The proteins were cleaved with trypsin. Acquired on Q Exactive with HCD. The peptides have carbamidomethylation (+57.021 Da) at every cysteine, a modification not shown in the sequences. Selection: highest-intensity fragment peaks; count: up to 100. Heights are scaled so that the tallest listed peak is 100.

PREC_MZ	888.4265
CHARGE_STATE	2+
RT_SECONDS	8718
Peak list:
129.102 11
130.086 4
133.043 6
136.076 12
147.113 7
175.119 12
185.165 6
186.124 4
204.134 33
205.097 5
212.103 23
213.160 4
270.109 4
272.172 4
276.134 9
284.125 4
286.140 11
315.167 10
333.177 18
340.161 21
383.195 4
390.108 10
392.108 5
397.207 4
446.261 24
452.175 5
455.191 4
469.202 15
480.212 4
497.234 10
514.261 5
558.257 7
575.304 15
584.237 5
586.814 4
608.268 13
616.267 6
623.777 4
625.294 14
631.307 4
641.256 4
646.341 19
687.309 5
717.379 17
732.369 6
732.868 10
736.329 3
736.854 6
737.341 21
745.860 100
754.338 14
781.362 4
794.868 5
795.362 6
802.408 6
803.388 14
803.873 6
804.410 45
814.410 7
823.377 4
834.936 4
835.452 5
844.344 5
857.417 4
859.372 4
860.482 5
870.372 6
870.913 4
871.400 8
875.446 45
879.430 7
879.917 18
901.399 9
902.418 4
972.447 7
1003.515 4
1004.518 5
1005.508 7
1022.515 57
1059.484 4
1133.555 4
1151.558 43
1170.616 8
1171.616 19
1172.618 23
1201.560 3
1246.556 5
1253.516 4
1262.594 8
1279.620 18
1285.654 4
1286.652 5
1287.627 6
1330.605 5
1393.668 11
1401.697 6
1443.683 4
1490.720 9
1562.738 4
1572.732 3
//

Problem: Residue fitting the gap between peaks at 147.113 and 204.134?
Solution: With a residue mass of 57.021, glycine (G) matches the gap of 57.021.

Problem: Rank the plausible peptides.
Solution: IGDPNQEFASAAELEGK
Est. probability: 0.99

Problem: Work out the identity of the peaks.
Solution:
ion	m/z
y1-H2O	129.102
y1-NH3	130.086
y1	147.113
y2-H2O	186.124
y2	204.134
internal PN	212.103
internal GDP	270.109
b3	286.140
y3-H2O	315.167
y3	333.177
internal PNQ	340.161
b4	383.195
y4	446.261
internal DPNQ	455.191
internal PNQE	469.202
b5-NH3	480.212
b5	497.234
y5	575.304
b6-NH3	608.268
b6	625.294
y12-H2O++	631.307
y6	646.341
internal PNQEFA	687.309
y7	717.379
b7-H2O	736.329
y14-H2O++	736.854
y14-NH3++	737.341
y14++	745.860
b7	754.338
y15-NH3++	794.868
y8	804.410
y16-NH3++	823.377
y9	875.446
p-H2O++	879.430
p-NH3++	879.917
b8	901.399
b9	972.447
y10	1022.515
b10	1059.484
y11-H2O	1133.555
y11	1151.558
b12	1201.560
y12-NH3	1262.594
y12	1279.620
b13	1330.605
y13	1393.668
b14	1443.683
y14	1490.720
b15	1572.732

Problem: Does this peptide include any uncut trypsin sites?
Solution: No missed cleavages.

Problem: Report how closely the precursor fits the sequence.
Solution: Using the theoretical m/z of 888.4260, one obtains an error of +0.6 ppm.

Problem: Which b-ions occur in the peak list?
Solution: b3, b4, b5, b6, b7, b8, b9, b10, b12, b13, b14 and b15.

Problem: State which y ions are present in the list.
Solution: y1, y2, y3, y4, y5, y6, y7, y8, y9, y10, y11, y12, y13 and y14.